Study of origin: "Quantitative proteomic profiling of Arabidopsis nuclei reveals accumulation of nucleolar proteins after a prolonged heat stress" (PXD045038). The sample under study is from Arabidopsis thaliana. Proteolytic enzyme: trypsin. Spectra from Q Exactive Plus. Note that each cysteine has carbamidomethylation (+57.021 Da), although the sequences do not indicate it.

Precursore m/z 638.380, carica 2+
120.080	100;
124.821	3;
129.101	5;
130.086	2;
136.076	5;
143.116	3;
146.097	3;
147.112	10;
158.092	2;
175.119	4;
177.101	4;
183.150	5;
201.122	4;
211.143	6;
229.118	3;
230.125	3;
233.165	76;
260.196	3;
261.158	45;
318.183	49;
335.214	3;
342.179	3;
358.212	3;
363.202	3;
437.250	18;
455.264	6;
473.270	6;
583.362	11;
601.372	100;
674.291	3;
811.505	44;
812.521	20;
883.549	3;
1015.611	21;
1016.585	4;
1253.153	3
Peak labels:
| m/z | ion |
|---|---|
| 120.080 | immonium F |
| 129.101 | y(1)-H2O |
| 130.086 | y(1)-NH3 |
| 147.112 | y(1) |
| 183.150 | PL-CO internal |
| 211.143 | PL internal |
| 233.165 | a(2) |
| 260.196 | y(2) |
| 261.158 | b(2) |
| 318.183 | b(3) |
| 342.179 | PPF internal |
| 358.212 | FPL internal |
| 455.264 | FPLP internal |
| 601.372 | y(5) |
| 811.505 | y(7) |
| 1015.611 | y(9) |
Possible identities:
1. FLGFPLPPFLK, very strong
Bond coverage: 6 of 10
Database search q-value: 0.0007
Observed mass: 1274.745 Da